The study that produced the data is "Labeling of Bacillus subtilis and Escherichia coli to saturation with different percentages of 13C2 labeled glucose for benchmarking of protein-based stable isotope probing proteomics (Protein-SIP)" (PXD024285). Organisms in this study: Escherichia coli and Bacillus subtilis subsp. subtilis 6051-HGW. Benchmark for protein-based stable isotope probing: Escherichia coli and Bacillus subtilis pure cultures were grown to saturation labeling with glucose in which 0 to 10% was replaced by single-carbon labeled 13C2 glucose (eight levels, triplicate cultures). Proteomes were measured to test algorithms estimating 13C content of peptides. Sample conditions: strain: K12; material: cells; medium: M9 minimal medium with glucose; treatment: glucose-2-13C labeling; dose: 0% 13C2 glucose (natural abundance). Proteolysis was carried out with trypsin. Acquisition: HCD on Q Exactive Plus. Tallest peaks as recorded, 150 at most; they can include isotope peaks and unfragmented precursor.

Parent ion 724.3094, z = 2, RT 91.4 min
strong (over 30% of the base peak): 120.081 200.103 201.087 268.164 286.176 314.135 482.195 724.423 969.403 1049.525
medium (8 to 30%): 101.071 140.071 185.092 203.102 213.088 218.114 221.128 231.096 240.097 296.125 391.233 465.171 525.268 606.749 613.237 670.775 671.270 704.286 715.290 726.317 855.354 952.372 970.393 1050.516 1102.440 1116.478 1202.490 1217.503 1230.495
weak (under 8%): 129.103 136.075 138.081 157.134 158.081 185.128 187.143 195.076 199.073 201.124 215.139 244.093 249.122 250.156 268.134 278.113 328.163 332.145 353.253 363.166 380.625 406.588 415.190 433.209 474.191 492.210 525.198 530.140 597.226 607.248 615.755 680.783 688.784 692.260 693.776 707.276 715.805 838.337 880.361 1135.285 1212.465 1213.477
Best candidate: no confident match